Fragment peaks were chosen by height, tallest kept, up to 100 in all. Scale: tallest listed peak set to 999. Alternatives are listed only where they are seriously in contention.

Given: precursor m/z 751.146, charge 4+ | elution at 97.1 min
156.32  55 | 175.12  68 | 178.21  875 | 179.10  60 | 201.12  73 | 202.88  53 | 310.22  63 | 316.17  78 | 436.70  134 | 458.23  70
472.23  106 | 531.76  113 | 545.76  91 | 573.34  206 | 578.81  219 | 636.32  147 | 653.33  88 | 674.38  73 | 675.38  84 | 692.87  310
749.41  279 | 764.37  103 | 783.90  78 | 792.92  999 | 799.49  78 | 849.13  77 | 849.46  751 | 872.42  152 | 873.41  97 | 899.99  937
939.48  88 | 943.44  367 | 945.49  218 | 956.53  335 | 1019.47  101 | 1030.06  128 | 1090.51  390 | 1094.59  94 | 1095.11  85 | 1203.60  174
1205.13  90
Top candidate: APFAAHGYGAFLTLSILDRYYTPTISR
Confidence in the match: 99%
Bonds covered: 14 of 26 | Organism: Homo sapiens | Measured neutral mass: 3000.555 Da
Identified fragments: y1 = 175.12 | y5 = 573.34 | y6 = 674.38 | y9^2 = 578.81 | y10^2 = 636.32 | y11^2 = 692.87 | y12^2 = 749.41 | y13^2 = 792.92 | y14^2 = 849.46 | y15^2 = 899.99 | y16^2 = 956.53 | y17^2 = 1030.06 | b3 = 316.17 | b9 = 872.42 | b9^2 = 436.70 | b10 = 943.44 | b10^2 = 472.23 | b11 = 1090.51 | b11^2 = 545.76 | b12 = 1203.60 | y13-H2O^2 = 783.90 | LS internal = 201.12

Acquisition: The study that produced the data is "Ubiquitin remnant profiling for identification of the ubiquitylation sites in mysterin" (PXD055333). Sample species: Homo sapiens. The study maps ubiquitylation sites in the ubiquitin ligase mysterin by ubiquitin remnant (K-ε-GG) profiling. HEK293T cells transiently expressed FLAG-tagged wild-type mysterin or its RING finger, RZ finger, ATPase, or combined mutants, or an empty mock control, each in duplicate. Conditions of this sample: strain: HEK293T; material: cells; genotype: mysterin RING finger and ATPase mutant (H4014N/K2426A/K2775A) overexpression; extract: K-ε-GG ubiquitin remnant peptide enrichment. The proteins were cleaved with trypsin. Acquired on Orbitrap Fusion Lumos with HCD.